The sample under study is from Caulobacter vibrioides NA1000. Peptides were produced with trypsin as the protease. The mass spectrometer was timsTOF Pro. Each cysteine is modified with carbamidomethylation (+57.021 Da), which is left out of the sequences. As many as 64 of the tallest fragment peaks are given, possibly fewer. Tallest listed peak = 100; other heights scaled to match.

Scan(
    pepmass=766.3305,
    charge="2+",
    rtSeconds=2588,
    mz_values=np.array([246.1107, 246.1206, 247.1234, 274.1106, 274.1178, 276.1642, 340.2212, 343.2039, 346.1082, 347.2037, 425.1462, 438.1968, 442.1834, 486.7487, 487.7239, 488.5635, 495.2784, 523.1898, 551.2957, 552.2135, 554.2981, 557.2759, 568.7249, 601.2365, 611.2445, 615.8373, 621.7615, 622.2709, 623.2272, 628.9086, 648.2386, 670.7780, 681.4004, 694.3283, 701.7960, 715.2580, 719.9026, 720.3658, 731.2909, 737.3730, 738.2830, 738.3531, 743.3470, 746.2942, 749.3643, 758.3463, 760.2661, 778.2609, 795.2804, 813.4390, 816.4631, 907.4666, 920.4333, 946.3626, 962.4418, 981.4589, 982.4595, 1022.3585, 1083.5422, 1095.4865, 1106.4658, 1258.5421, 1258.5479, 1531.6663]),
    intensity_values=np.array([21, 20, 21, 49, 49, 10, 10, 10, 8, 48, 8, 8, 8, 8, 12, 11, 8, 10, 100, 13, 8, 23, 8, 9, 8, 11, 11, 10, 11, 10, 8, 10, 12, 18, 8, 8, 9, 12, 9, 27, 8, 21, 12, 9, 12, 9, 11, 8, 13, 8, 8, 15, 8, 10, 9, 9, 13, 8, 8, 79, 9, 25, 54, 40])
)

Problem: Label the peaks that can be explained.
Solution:
| m/z | ion |
|---|---|
| 276.1642 | y2 +TR |
| 347.2037 | y3 +A |
| 551.2957 | y5 +GF |
| 737.3730 | y6 +W |
| 1095.4865 | y9 +DNE |
| 1258.5479 | y10 +Y |
| 274.1178 | b2 +SW |
| 552.2135 | b4 +YD |
| 795.2804 | b6 +NE |
| 962.4418 | y8-H2O |
| 648.2386 | b5-H2O |
| 778.2609 | b6-NH3 |
| 246.1206 | a2 |
| 1531.6663 | precursor |

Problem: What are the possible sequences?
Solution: SWYDNEWGFATR, near certain

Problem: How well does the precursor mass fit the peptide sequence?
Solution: The calculated m/z comes out at 766.3337, for an error of -4.1 ppm.